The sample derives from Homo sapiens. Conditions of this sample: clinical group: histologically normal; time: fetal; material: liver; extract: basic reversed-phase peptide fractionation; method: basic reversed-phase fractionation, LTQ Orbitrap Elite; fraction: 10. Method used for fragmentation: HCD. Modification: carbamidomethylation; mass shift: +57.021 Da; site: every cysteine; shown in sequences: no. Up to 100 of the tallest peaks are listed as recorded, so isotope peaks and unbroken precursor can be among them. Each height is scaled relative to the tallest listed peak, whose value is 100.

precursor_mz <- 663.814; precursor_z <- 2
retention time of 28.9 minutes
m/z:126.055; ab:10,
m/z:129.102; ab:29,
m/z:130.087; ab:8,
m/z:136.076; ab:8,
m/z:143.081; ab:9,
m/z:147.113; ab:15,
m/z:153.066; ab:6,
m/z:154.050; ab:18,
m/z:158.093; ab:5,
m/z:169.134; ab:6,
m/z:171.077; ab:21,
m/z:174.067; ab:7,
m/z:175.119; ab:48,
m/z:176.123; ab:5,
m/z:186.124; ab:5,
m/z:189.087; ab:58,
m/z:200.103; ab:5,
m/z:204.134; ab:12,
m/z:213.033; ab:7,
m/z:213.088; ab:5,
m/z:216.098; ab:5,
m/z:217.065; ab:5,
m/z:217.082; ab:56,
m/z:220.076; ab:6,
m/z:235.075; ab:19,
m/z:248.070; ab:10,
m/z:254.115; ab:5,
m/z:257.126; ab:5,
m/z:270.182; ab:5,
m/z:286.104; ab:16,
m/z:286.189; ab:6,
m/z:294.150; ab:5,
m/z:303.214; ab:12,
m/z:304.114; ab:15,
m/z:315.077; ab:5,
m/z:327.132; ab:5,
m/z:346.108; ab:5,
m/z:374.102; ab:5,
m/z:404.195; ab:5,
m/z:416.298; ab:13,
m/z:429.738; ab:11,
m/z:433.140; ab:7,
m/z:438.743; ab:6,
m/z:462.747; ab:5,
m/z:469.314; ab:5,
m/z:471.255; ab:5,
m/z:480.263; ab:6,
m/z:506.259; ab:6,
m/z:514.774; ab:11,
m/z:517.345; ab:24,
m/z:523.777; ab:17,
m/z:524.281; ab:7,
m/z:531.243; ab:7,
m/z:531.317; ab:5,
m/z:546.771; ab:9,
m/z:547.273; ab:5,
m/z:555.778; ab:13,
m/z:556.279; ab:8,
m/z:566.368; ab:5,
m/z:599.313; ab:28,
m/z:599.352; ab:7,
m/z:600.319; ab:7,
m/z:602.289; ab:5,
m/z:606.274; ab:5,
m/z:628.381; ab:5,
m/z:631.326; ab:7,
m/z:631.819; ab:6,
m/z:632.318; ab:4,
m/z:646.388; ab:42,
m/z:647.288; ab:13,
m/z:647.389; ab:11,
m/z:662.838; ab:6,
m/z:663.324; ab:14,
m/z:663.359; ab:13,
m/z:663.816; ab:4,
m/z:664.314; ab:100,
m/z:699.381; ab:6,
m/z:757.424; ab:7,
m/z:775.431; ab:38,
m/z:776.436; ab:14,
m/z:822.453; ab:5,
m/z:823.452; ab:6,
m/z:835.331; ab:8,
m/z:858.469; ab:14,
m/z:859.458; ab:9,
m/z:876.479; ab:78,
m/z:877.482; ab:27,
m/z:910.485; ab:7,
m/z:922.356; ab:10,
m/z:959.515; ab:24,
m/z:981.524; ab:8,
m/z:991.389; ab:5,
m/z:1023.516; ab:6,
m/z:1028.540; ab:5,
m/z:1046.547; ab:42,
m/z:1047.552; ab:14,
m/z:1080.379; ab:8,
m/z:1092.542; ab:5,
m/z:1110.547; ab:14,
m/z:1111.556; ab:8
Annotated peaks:
175.119: y1
303.214: y2
416.298: y3
517.345: y4
646.388: y5
775.431: y6
876.479: y7
438.743: y7^2+
1023.516: y8
1110.547: y9
555.778: y9^2+
217.082: b2
304.114: b3
158.093: y1-NH3
286.189: y2-NH3
628.381: y5-H2O
757.424: y6-H2O
858.469: y7-H2O
859.458: y7-NH3
429.738: y7-H2O^2+
959.515: y8-CH4SO
1046.547: y9-CH4SO
1092.542: y9-H2O
523.777: y9-CH4SO^2+
546.771: y9-H2O^2+
286.104: b3-H2O
433.140: b4-H2O
189.087: a2
631.819: parent-CH4SO^2+
663.816: parent^2+
217.065: internal SM(+15.99)-H2O
235.075: internal SM(+15.99)
176.123: y1 13C
524.281: y9-CH4SO^2+ 13C
547.273: y9-H2O^2+ 13C
556.279: y9^2+ 13C
632.318: parent-CH4SO^2+ 13C
647.389: y5 13C
776.436: y6 13C
877.482: y7 13C
1047.552: y9-CH4SO 13C
1111.556: y9 13C
Sequences that fit: {"SESM(+15.99)TEETLKR": "99%"}
Mods: oxidation on M4
Elemental formula: C52H91N15O23S
Residues the ladder does not order: S1-E2